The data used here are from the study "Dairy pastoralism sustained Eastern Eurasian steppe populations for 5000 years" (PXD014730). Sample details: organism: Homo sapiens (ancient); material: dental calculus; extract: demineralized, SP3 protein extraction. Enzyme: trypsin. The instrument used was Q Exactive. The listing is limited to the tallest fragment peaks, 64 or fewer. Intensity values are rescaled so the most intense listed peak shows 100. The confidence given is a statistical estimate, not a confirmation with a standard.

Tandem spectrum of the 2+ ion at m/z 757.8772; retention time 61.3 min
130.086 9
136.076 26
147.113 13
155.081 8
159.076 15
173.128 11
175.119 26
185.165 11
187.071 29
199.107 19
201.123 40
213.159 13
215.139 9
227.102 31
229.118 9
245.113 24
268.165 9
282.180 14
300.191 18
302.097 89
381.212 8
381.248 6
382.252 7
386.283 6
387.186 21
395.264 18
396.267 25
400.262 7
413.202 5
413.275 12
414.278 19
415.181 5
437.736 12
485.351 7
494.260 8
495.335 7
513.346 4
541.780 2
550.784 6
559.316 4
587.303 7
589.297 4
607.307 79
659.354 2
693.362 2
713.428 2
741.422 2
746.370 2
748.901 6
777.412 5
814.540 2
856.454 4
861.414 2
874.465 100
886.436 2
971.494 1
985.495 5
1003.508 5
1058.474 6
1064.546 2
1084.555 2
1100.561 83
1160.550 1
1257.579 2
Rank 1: GEDIPEPGIPESFK [very strong, 99%]
PTMs: none
Calculated mass: 1513.7300 Da
Mass error: +6.5 ppm
Share of listed intensity explained: 66%
Bond coverage: 9 of 13
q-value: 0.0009
Order not shown by the fragments: G1-E2, G8-I9, P10-E11, S12-F13
Matched peaks: 874.465 -> y8; 302.097 -> b3; 1100.561 -> y10; 607.307 -> y5; 201.123 -> internal DI-CO; 227.102 -> internal PE; 187.071 -> b2; 387.186 -> a4; 199.107 -> internal PE-CO; 159.076 -> a2; 147.113 -> y1; 437.736 -> y8²⁺; 229.118 -> internal DI; 130.086 -> y1-NH3; 268.165 -> internal PGI; 155.081 -> internal PG; 494.260 -> internal PEPGI; 381.212 -> y3; 550.784 -> y10²⁺; 1003.508 -> y9; 777.412 -> y7; 985.495 -> y9-H2O; 415.181 -> b4; 856.454 -> y8-H2O; 589.297 -> y5-H2O; 541.780 -> y10-H2O²⁺